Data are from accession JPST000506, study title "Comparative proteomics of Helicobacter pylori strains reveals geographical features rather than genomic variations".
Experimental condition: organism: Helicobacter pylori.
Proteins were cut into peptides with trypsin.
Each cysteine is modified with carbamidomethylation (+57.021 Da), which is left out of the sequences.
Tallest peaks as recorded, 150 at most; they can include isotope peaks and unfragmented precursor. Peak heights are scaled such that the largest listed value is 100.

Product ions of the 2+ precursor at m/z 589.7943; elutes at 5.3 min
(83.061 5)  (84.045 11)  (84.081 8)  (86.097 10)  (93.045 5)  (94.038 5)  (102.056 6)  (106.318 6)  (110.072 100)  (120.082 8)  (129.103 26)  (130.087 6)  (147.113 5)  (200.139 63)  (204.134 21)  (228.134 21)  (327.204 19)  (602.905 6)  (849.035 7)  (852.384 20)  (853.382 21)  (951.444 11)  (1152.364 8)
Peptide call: NLVGQDGYQGK
Conf.: fairly confident
Not ruled out: nothing close
Molecular formula: C50H79N15O18
Explained intensity: 61%
Stretches of unproven order: N1-L2, G4-Q9
Peak assignments: Imm-Q-NH3 (84.045), Imm-K-NH3 (84.081), Imm-L/I (86.097), y1-H2O (129.103), y1-NH3 (130.087), y1 (147.113), a2 (200.139), y2 (204.134), b2 (228.134), b3 (327.204), y8 (852.384), y8 M+1 (853.382), y9 (951.444)